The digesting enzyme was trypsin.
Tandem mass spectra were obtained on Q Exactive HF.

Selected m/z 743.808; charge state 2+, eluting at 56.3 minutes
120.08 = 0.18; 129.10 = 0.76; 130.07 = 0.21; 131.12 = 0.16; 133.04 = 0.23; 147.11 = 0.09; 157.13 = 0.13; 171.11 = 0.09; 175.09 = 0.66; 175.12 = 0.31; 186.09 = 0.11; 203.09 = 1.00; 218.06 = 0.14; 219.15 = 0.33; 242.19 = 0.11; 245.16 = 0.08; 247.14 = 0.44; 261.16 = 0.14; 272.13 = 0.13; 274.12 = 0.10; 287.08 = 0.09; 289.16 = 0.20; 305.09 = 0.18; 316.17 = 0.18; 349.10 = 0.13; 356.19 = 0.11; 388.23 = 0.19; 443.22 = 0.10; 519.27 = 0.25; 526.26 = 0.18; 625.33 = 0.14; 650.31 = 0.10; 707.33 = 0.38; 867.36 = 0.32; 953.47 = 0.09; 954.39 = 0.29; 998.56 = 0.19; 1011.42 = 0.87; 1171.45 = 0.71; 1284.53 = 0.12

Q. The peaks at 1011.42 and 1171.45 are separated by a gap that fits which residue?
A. A residue mass of 160.03, that of cysteine (C) with carbamidomethylation, matches the observed gap of 160.03.

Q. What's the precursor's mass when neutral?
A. Subtract 1.00728 from the m/z and multiply the result by 2: 1485.601 Da.

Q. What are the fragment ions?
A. 175.12 [y1 +R]; 289.16 [y2 +N]; 388.23 [y3 +V]; 519.27 [y4 +M]; 650.31 [y5 +M]; 707.33 [y6 +G]; 867.36 [y7 +C(+57.02)]; 954.39 [y8 +S]; 1011.42 [y9 +G]; 1171.45 [y10 +C(+57.02)]; 1284.53 [y11 +I]; 203.09 [b2 +MA]; 316.17 [b3 +I]; 272.13 [y2-NH3]; 175.09 [a2]; 218.06 [int. C(+57.02)G]; 274.12 [int. IC(+57.02)]; 287.08 [int. C(+57.02)GS-H2O]; 305.09 [int. C(+57.02)GS]; 349.10 [int. C(+57.02)GM]; 133.04 [immonium C(cam)]

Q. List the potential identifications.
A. MAIC(+57.02)GSC(+57.02)GMMVNR (0.99)

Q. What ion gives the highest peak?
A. The peak at m/z 203.09 comes from b2, that is, the first 2 residues (MA), charge 1+.